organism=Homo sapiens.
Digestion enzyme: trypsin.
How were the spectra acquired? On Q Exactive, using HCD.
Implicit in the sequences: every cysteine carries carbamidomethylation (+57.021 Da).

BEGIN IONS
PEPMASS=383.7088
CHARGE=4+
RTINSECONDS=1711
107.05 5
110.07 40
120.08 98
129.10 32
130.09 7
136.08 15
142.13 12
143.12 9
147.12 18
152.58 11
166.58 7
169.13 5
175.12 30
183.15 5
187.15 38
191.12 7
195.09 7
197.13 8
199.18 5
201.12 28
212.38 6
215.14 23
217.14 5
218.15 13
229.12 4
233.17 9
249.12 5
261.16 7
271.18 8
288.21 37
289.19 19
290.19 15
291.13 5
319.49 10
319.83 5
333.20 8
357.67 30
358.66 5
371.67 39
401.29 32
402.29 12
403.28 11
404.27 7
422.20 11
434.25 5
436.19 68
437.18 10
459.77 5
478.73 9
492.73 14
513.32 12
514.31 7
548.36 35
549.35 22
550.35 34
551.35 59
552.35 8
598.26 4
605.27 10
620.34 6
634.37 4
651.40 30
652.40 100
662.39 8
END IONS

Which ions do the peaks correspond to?
y1 +R (175.12); y2 +L (288.21); y3 +L (401.29); y4 +F (548.36); b2 +HG (195.09); b3^2 +H (166.58); b5 +CL (605.27); b6^2 +H (371.67); b7^2 +E (436.19); b7^3 (291.13); b8^2 +I (492.73); y2-NH3 (271.18); Imm-H (110.07); Imm-F (120.08)

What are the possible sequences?
HGHCLHEIFLLR
Certainty: very high